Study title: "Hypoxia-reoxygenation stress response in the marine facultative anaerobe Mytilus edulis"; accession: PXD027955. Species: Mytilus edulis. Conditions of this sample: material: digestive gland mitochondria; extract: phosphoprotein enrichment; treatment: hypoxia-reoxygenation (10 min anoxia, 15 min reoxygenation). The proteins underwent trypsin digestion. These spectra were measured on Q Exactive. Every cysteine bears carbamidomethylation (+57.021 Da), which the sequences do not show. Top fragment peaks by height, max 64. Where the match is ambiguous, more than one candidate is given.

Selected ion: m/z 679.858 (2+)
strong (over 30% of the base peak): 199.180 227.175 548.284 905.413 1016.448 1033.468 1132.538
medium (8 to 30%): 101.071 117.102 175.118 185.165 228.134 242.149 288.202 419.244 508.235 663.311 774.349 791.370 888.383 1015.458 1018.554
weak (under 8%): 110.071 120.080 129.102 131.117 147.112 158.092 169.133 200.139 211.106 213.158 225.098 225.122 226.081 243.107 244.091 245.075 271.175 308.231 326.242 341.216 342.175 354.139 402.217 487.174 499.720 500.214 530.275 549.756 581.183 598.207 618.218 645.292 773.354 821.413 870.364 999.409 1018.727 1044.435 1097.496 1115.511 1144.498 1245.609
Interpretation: LLVQNQDEMLR (confidence 0.99)
Chemical formula: C57H99N17O19S
Intensity explained: 87%
Residues the ladder does not order: none
Ions assigned: imm(Q) 101.071 | y1-NH3 158.092 | y1 175.118 | LV-CO internal 185.165 | a2 199.180 | VQ-CO internal 200.139 | LV internal 213.158 | b2 227.175 | VQ internal 228.134 | QN internal 243.107 | QD internal 244.091 | DE internal 245.075 | y2-NH3 271.175 | y2 288.202 | b3-H2O 308.231 | b3 326.242 | LVQ internal 341.216 | VQN internal 342.175 | y3-NH3 402.217 | y3 419.244 | NQDE internal 487.174 | y8-H2O²⁺ 508.235 | y4-H2O 530.275 | y4 548.284 | y5 663.311 | y6-H2O 773.354 | y6-NH3 774.349 | y6 791.370 | y7-NH3 888.383 | y7 905.413 | y8-H2O 1015.458 | y8-NH3 1016.448 | y8 1033.468 | y9-NH3 1115.511 | y9 1132.538